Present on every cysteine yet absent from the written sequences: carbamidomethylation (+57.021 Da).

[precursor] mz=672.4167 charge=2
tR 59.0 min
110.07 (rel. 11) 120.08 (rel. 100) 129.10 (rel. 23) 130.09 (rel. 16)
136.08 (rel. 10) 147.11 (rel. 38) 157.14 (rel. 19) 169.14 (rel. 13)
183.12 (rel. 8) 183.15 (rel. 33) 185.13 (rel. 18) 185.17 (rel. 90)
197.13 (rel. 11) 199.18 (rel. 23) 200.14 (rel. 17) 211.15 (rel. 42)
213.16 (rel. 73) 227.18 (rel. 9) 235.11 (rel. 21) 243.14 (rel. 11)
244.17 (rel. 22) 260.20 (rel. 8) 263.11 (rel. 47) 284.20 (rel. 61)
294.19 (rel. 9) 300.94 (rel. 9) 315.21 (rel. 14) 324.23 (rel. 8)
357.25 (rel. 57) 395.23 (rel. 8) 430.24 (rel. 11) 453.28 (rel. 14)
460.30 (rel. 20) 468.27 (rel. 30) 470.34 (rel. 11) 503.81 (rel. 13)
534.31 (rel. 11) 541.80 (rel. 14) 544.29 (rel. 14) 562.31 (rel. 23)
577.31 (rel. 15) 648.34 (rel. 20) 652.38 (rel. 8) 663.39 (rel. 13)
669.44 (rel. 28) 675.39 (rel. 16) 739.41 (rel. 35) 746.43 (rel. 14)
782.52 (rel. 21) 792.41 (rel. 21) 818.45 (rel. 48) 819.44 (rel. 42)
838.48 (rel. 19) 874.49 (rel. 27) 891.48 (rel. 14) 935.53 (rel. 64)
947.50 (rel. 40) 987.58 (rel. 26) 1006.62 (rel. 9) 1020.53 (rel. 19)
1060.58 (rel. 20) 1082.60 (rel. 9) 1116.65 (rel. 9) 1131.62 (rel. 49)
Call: [-17.0265]-QLISHLAQLPLK
How sure: 99%
Lower-ranked matches: none close
Molecular formula: C63H106N16O16 | Calculated mass: 1342.7973 Da | Backbone bonds with an ion: 9 of 11 | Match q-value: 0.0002
Peak identities: 110.07 immonium H, 129.10 y1-18, 130.09 y1-17, 147.11 y1, 197.13 a2, 260.20 y2, 324.23 internal LPL, 357.25 y3, 460.30 y8^2+, 470.34 y4, 503.81 y9^2+, 534.31 b10-17^2+, 544.29 b5-18, 562.31 b5, 669.44 y6, 675.39 b6, 746.43 b7, 782.52 y7, 874.49 b8, 987.58 b9, 1006.62 y9
Probably co-isolated: LVALEGLAFDAPK, charge 2, m/z 672.39; its peaks: 213.16 b2, 244.17 y2, 284.20 b3, 315.21 y3, 430.24 y4, 577.31 y5, 648.34 y6, 818.45 y8, 947.50 y9, 1060.58 y10, 1131.62 y11

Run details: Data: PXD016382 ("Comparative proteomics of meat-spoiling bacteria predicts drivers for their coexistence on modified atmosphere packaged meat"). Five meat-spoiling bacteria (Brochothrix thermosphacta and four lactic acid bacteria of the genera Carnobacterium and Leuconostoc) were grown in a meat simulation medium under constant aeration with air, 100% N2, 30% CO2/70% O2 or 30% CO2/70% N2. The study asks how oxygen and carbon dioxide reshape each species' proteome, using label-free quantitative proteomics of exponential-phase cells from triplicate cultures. The sample: material: bacterial cells; medium: meat simulation medium; time: exponential growth phase. The enzyme used for digestion was trypsin. Fragmentation: HCD; instrument: Q Exactive HF-X.